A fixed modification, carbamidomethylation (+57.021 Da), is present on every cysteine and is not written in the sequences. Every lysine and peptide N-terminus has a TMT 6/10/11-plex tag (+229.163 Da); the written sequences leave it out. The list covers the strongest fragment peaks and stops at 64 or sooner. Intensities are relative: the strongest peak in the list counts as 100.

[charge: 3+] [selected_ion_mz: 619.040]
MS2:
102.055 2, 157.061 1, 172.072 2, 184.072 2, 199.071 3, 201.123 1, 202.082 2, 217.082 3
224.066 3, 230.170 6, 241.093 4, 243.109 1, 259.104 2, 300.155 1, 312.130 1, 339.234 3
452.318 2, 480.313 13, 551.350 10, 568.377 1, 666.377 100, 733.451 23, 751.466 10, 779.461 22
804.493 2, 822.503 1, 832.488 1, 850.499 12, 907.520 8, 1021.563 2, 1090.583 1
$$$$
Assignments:
m/z 230.17: tag ion
What it could be:
- AIMHLLQMQALK: 60%
- other: 40%
Neutral mass: 1854.098 Da

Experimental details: The analysed material came from Homo sapiens. The sample: material: secretome (cell culture supernatant). Proteins were cut into peptides with trypsin. For these measurements the instrument was Q Exactive.